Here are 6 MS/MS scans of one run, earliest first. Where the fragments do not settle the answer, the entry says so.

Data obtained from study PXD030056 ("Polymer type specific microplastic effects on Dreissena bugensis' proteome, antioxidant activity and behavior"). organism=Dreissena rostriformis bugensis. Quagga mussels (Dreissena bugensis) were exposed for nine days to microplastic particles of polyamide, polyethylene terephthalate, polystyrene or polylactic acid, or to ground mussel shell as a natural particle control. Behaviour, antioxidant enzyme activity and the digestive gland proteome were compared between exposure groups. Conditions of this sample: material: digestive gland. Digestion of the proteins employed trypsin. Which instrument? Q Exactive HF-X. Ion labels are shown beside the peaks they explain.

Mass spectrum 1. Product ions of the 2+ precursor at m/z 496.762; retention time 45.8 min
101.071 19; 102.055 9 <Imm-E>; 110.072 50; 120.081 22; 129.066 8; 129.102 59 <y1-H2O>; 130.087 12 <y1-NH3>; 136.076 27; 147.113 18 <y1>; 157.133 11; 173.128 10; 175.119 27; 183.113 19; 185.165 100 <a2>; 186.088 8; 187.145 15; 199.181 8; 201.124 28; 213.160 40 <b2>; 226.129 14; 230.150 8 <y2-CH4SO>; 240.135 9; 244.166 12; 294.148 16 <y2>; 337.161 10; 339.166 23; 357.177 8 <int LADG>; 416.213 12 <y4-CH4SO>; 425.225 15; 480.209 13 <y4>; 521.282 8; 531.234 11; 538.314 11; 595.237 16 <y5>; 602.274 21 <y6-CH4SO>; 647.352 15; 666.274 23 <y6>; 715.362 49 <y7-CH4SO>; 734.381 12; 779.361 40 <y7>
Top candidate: VILADGEM(ox)K picked at isotope +1 (confidence 99%)

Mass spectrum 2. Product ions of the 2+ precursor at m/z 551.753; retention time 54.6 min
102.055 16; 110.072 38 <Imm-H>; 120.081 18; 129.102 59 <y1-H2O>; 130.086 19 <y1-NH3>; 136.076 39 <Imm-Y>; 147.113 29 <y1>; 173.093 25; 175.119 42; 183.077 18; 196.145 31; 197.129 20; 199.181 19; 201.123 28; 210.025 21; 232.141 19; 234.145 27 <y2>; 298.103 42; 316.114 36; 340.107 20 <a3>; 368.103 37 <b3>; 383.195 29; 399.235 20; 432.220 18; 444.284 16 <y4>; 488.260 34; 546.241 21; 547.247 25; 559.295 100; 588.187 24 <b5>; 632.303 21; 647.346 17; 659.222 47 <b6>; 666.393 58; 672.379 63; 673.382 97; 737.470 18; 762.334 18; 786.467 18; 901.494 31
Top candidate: C(pyrocam)SHYGAPLSK (confidence 70%)

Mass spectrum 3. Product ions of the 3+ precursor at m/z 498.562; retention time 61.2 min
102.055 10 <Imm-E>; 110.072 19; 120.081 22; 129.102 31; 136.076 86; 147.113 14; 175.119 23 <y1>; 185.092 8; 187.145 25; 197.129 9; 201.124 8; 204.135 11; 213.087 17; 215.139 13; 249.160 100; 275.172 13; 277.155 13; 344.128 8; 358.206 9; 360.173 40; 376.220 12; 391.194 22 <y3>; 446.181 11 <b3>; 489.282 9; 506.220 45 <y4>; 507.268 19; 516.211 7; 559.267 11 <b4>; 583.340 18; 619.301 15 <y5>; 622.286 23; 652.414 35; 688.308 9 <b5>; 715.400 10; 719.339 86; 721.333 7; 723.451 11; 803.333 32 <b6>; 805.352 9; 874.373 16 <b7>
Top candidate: C(cam)RELEDALDSER picked at isotope +1 (confidence 99%)

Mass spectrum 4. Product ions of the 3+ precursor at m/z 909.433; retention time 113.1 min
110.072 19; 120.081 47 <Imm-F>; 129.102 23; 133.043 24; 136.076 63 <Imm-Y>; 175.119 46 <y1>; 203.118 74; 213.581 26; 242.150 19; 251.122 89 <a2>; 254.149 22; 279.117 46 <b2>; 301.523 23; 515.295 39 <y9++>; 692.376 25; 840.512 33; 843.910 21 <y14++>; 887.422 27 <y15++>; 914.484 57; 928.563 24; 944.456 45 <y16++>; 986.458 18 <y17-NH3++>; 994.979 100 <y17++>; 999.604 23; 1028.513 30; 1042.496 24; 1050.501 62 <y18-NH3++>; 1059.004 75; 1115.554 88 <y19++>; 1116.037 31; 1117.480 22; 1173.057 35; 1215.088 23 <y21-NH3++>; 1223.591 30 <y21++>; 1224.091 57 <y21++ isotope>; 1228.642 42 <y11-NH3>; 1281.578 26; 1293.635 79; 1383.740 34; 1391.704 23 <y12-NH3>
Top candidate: FMTDLKTNSMFYTDANGREIITR picked at isotope +2 (confidence 90%)

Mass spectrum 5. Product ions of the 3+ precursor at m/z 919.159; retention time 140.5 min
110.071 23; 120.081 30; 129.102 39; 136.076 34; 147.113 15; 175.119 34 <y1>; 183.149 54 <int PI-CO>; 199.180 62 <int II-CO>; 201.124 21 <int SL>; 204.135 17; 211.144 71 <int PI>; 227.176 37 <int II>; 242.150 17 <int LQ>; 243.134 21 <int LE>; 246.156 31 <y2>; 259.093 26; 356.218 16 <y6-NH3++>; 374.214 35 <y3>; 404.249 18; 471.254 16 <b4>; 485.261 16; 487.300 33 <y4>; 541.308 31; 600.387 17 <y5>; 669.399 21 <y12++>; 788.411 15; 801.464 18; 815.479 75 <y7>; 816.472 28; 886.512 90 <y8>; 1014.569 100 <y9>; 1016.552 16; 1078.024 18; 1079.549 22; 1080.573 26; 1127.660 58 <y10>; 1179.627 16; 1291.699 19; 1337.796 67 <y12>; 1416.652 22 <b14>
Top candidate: DNKLQESGAGSSLEPIIQASQLLQAR picked at isotope +2 (confidence 90%)

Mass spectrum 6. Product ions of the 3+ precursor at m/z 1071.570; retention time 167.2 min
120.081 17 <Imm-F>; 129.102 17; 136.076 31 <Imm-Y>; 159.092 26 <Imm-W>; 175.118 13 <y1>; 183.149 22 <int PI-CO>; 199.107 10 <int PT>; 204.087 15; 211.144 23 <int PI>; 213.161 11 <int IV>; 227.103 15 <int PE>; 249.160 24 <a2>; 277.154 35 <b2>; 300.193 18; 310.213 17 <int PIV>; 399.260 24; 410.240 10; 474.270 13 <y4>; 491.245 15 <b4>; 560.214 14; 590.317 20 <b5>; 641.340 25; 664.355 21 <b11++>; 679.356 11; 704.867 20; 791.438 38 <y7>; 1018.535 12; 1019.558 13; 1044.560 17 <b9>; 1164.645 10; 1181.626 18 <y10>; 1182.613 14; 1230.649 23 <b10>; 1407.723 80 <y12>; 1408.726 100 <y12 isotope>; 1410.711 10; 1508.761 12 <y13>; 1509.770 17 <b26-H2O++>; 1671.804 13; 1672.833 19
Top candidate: LYVDVKPTQWPIVYTPEYNIGFLGLER picked at isotope +2 (confidence 55%); else LYVDVKPTQWPIVYTPEYN(deam)IGFLGLER picked at isotope +1 (confidence 30%)
The extra dalton could be deamidation or an isotope peak.